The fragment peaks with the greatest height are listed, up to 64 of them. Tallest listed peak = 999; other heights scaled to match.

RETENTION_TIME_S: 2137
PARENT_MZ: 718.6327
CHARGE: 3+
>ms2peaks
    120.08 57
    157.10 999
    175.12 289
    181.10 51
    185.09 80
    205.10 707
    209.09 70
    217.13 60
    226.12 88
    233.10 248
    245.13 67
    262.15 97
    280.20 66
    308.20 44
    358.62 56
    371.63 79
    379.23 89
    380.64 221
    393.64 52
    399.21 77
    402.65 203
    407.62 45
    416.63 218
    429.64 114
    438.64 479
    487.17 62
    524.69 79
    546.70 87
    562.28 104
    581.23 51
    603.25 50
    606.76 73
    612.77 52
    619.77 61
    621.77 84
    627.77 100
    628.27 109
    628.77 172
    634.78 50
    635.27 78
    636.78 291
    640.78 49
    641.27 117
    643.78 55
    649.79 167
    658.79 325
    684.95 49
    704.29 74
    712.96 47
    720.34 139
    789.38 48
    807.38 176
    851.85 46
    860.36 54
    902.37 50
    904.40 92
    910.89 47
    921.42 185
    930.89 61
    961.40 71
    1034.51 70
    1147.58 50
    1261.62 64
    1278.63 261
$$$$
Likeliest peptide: TMTTNSSDPFLNSGTYHSR and a calcium ion in place of two protons (+37.947 Da), position not fixed by the fragments
Probability: 90%
From protein: Transcriptional coactivator YAP1 (YAP1, P46937); Measured neutral mass: 2152.876 Da
Peak identities: 120.08 (Imm-F); 175.12 (y1); 205.10 (a2); 233.10 (b2); 245.13 (y2-NH3); 262.15 (y2); 399.21 (y3); 562.28 (y4); 641.27 (y17^3); 684.95 (y18^3); 712.96 (precursor-NH3^3); 720.34 (y6); 789.38 (y7-H2O); 807.38 (y7); 851.85 (y15-NH3^2); 860.36 (y15^2); 902.37 (y16-NH3^2); 904.40 (y8-NH3); 910.89 (y16^2); 921.42 (y8); 961.40 (y17^2); 1034.51 (y9); 1261.62 (y11-NH3); 1278.63 (y11)

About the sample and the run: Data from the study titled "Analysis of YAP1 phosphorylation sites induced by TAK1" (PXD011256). Taxonomy: Homo sapiens. Peptides were generated by digestion with trypsin. MS2 spectra: HCD, acquired on LTQ Orbitrap Elite.